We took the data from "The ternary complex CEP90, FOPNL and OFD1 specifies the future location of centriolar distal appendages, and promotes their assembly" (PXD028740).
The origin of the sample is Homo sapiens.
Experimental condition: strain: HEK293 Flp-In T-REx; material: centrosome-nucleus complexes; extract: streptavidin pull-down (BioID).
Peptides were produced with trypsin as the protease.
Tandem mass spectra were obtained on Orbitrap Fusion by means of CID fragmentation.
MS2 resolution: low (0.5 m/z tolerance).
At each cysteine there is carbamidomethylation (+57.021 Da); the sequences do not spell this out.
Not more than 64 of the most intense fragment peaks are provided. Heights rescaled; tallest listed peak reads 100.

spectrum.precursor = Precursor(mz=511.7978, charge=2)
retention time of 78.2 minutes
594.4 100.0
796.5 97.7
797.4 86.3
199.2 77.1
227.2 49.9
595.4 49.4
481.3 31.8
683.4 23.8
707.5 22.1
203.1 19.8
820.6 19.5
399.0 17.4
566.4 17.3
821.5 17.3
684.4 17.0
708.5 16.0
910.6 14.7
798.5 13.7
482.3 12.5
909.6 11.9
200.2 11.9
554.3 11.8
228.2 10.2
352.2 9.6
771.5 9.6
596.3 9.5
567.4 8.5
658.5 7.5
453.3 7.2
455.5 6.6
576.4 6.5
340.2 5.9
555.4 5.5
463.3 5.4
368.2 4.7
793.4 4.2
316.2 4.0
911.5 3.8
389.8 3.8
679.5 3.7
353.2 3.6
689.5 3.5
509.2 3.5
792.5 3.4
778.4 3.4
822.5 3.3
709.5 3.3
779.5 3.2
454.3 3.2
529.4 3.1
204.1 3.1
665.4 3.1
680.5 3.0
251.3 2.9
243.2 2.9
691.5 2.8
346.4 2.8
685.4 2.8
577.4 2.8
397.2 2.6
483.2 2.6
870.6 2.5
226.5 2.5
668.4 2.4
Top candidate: LLLETHLPS (0.99)
PTMs: none
Formula: C47H79N11O14
Monoisotopic mass: 1021.5808 Da
Precursor mass error: +0.2 ppm
Intensity explained: 42%
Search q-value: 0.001
Species: Homo sapiens
Measured neutral mass: 1021.581 Da
Fragment assignments: y2 +PS (203.1); y3 +L (316.2); y4 +H (453.3); y5 +T (554.3); y6 +E (683.4); y7 +L (796.5); y7++ (399.0); y8 +L (909.6); b2 +LL (227.2); b3 +L (340.2); b6 +ETH (707.5); b7 +L (820.6); y6-H2O (665.4); y7-H2O (778.4); b6-H2O (689.5); a2 (199.2); a6 (679.5); a7 (792.5); y5 isotope (555.4)